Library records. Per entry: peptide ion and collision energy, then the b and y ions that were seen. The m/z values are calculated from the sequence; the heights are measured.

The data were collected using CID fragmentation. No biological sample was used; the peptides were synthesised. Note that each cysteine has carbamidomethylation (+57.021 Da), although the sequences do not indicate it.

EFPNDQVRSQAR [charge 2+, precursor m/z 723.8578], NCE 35
374.171	4	b3
422.741	100	y7^2
461.247	15	y4
480.254	6	y8^2
488.214	4	b4
537.276	2	y9^2
585.802	33	y10^2
601.283	2	b10^2
617.348	4	y5
659.337	92	y11^2
830.368	2	b7
844.475	8	y7
959.502	4	y8
986.469	4	b8
1170.597	4	y10
1272.597	8	b11
1317.666	2	y11

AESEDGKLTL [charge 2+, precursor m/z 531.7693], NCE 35
201.087	33	b2
233.150	25	y2
288.119	8	b3
346.234	7	y3
415.698	4	b8^2
417.162	10	b4
431.729	24	y8^2
466.222	52	b9^2
474.329	4	y4
496.251	6	y9^2
589.210	3	b6
646.377	34	y6
717.305	15	b7
775.420	13	y7
830.389	43	b8
862.452	100	y8
931.437	52	b9

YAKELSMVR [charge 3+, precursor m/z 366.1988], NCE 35
137.597	4	y2^2
175.119	9	y1
203.118	15	y3^2
235.108	26	b2
246.634	31	y4^2
274.187	74	y2
303.176	21	y5^2
346.684	34	b6^2
405.228	100	y3
412.205	5	b7^2
431.744	70	y7^2
461.739	2	b8^2
467.263	83	y8^2
492.260	69	y4
605.344	22	y5
692.361	14	b6
734.387	6	y6
823.402	1	b7